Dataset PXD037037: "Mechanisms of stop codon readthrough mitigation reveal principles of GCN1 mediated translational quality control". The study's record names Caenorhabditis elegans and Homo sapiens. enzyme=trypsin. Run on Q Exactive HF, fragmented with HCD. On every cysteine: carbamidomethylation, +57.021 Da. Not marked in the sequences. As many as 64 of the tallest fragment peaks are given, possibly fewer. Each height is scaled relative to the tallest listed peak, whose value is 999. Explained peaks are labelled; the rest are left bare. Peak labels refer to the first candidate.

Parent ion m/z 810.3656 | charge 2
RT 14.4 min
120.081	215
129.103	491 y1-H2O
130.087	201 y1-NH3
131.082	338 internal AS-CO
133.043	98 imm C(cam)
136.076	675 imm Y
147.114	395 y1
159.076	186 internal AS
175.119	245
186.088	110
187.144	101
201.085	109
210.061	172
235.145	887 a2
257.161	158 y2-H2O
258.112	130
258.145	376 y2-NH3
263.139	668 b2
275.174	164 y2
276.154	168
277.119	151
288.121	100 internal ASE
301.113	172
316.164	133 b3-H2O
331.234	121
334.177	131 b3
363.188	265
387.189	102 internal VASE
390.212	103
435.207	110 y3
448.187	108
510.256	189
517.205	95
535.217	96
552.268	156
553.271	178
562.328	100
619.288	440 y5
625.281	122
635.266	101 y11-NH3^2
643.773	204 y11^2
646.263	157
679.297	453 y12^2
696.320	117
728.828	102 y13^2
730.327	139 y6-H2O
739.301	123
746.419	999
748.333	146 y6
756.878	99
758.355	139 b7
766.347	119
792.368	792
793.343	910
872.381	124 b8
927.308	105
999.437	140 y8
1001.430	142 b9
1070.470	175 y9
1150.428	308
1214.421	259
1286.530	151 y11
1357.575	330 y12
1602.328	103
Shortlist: {"YVASEAHNEP[Oxidation]ACQK": "75%"}